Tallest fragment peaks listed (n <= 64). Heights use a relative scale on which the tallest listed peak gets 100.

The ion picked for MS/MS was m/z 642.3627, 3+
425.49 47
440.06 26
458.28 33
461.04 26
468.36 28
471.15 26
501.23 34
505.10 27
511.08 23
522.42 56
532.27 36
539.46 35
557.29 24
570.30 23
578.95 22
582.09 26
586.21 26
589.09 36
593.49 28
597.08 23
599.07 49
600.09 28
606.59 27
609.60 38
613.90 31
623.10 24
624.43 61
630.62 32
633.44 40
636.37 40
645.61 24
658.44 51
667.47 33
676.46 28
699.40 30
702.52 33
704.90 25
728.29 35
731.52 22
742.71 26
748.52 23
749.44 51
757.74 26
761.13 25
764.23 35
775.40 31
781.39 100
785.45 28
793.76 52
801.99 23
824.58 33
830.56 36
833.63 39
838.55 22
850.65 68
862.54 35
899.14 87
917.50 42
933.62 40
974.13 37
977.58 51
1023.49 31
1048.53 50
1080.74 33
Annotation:
522.42 y4
749.44 y6 +NI
862.54 y7 +L
977.58 y8 +D
1048.53 y9 +A
801.99 y14++
850.65 y15++ +P
899.14 y16++ +P
667.47 b6
532.27 b10++
589.09 b11++ +L
702.52 b13++ +NI
731.52 y6-H2O
Rank 1: KPPTKDPLADLNIKDFL
Match probability: 0.99
Mods: none | Formula: C89H145N21O26 | Theoretical neutral mass: 1924.0670 Da | Source protein: Clathrin coat assembly protein AP180 isoform X2 (SNAP91, A0A6J0TLJ6) | Protein positions: 891-907 | Residues the ladder does not order: T4-D6, P7-L8, N12-I13, K14-L17

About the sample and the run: Species sampled: Pogona vitticeps. The protein sample was treated with trypsin for digestion. Measured on Orbitrap Fusion Lumos. MS2 resolution: low (0.5 m/z tolerance).